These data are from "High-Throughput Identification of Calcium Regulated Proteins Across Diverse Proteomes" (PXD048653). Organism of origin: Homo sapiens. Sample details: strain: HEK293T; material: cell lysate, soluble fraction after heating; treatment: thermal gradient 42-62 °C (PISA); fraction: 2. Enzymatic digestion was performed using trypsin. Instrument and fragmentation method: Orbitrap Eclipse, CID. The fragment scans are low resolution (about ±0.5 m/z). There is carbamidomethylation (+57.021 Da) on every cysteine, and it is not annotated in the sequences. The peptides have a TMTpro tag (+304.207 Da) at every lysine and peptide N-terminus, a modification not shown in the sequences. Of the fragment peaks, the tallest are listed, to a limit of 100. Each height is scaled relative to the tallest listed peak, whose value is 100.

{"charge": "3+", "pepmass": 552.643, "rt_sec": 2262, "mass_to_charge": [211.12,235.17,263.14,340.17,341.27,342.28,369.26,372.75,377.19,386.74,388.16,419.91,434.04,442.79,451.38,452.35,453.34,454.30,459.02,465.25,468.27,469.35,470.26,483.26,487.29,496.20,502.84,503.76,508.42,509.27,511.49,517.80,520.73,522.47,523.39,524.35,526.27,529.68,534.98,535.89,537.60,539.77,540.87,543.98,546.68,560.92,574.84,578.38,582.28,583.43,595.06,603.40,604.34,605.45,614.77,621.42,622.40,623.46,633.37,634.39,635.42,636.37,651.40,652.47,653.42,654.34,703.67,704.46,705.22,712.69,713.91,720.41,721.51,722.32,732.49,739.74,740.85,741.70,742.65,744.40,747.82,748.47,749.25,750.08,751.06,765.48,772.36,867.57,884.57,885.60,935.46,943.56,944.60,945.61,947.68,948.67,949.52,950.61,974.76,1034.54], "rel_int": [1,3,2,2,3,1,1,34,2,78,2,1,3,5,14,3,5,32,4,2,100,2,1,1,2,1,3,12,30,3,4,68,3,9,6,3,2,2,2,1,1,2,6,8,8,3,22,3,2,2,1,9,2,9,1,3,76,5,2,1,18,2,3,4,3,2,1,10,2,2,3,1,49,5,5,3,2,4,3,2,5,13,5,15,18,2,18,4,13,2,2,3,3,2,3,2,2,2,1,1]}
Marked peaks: [(451.38, "y1"), (508.42, "y2"), (622.40, "y3"), (721.51, "y4"), (884.57, "y5"), (442.79, "y5++"), (511.49, "y6++"), (578.38, "b2"), (635.42, "b3"), (772.36, "b4"), (386.74, "b4++"), (468.27, "b5++"), (517.80, "b6++"), (574.84, "b7++"), (603.40, "b8++"), (605.45, "y3-NH3"), (704.46, "y4-NH3"), (867.57, "y5-NH3"), (546.68, "precursor-H2O+++"), (452.35, "y1 iso1"), (509.27, "y2 iso1"), (623.46, "y3 iso1"), (636.37, "b3 iso1"), (722.32, "y4 iso1"), (885.60, "y5 iso1")]
Likeliest peptide: CLGHYVNGK
P(correct): 0.99
Modified residues: only the fixed ones | Chemical formula: C61[13C]14H120N16[15N]4O19S | Monoisotopic mass: 1654.9110 Da | Cleavages seen: 7 of 8 | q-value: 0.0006 | Stretches of unproven order: C1-L2